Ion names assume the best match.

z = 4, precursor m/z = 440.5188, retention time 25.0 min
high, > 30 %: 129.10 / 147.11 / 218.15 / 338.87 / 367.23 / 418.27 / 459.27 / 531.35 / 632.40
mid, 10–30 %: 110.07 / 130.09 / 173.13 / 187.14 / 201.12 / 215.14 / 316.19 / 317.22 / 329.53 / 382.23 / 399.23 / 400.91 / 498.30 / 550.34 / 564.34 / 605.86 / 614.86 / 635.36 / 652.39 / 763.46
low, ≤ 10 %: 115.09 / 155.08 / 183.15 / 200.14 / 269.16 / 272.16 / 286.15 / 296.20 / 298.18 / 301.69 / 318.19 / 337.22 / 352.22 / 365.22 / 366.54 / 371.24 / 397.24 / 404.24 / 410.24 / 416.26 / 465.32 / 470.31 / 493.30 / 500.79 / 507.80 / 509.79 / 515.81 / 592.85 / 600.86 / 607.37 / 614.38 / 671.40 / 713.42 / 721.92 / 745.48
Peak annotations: 147.11 -> y1, 218.15 -> y2, 317.22 -> y3, 418.27 -> y4, 531.35 -> y5, 632.40 -> y6, 745.48 -> y7, 286.15 -> b2, 399.23 -> b3, 498.30 -> b4, 635.36 -> b5, 318.19 -> b5++, 763.46 -> b6, 382.23 -> b6++, 459.27 -> b8++, 507.80 -> b9++, 338.87 -> b9+++, 564.34 -> b10++, 614.86 -> b11++, 410.24 -> b11+++, 671.40 -> b12++, 721.92 -> b13++, 129.10 -> y1-H2O, 130.09 -> y1-NH3, 200.14 -> y2-H2O, 201.12 -> y2-NH3, 614.38 -> y6-H2O, 605.86 -> b11-H2O++, 371.24 -> a3, 470.31 -> a4, 607.37 -> a5, 155.08 -> internal PG, 187.14 -> internal IT-CO, 215.14 -> internal IT, 272.16 -> internal TVA, 298.18 -> internal TLT-H2O, 316.19 -> internal TLT, 365.22 -> internal PGPI, 110.07 -> immonium H
Putative peptide: REIVHKPGPITLTVAK - confident, 99%
Mods: none; Precursor error: -3.1 ppm; Matched intensity: 71%; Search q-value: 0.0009; Neutral mass: 1758.046 Da; Peptide ends: one end was not made by the enzyme; Order not shown by the fragments: R1-E2, P7-G8

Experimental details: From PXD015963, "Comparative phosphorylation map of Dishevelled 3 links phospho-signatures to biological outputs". The sample comes from Homo sapiens. The sample: strain: HEK293T; material: cells, anti-FLAG immunoprecipitate (DVL3 gel band); genotype: FLAG-DVL3 overexpression; treatment: CK2α co-expression; extract: unenriched digest. The digest was prepared with trypsin. Spectra were acquired by HCD fragmentation; the instrument was LTQ Orbitrap Elite.